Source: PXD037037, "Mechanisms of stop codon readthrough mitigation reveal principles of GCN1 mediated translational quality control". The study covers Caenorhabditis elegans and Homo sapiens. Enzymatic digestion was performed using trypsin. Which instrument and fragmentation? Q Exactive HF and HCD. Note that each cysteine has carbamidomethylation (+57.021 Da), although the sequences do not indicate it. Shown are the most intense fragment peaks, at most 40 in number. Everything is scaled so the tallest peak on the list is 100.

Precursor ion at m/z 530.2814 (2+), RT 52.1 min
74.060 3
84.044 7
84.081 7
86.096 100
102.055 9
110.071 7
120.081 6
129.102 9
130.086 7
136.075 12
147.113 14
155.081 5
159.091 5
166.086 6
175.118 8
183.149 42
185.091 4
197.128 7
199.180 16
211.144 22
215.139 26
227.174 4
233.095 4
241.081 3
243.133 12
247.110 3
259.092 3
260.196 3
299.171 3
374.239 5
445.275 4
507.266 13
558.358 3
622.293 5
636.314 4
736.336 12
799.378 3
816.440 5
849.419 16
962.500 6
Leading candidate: PLLNDGQFR (very strong, 99%)
Molecular formula: C47H74N14O14
Protein: Carnitine O-palmitoyltransferase 2, mitochondrial (CPT2, P23786)
Measured neutral mass: 1058.548 Da
Fragment annotation:
m/z 175.118: y1
m/z 507.266: y4
m/z 622.293: y5
m/z 736.336: y6
m/z 849.419: y7
m/z 962.500: y8
m/z 211.144: b2
m/z 183.149: a2
m/z 199.180: int. LL-CO
m/z 227.174: int. LL
m/z 84.044: Q-NH3 immonium
m/z 86.096: L/I immonium
m/z 120.081: F immonium